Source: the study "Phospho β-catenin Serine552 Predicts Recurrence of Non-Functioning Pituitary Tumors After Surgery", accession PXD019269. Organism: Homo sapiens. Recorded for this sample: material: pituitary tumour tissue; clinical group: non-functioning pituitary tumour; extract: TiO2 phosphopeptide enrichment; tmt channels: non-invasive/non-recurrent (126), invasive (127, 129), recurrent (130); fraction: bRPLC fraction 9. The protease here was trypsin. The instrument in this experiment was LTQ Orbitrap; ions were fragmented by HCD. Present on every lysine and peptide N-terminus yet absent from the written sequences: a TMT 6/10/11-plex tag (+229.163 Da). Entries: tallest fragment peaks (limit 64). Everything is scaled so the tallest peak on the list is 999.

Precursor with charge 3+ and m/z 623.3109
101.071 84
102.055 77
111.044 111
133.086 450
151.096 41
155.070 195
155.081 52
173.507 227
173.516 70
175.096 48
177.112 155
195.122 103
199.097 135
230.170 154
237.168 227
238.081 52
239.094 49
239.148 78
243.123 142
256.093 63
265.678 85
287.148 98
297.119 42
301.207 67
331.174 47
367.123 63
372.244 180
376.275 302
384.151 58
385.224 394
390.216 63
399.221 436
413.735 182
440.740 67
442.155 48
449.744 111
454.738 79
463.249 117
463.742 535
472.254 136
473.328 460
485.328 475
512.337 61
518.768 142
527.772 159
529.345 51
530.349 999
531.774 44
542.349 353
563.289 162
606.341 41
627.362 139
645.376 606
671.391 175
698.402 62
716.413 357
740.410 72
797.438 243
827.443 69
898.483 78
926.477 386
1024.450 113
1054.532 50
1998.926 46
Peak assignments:
101.071,imm Q
102.055,imm E
155.081,internal-GP
230.170,tag ion
237.168,y(2)^2
265.678,y(3)^2
301.207,b(1)
372.244,b(2)
376.275,y(1)
413.735,y(6)-H2O^2
473.328,y(2)
485.328,b(3)
512.337,y(3)-H2O
530.349,y(3)
542.349,b(4)
627.362,y(4)-H2O
645.376,y(4)
671.391,b(5)
698.402,y(5)-H2O
716.413,y(5)
740.410,b(6)-H3PO4
797.438,b(7)-H3PO4
827.443,y(6)-NH3
926.477,b(8)-H3PO4
1024.450,b(8)
1054.532,b(9)-H3PO4
Best hit: AALGES(ph)GEQADGPK
Confidence in the match: 0.99
Calculated mass: 1866.9130 Da
Precursor error: -1.1 ppm
Explained intensity: 55%
Cleavages seen: 11 of 13
Organism: Homo sapiens
Measured neutral mass: 1866.911 Da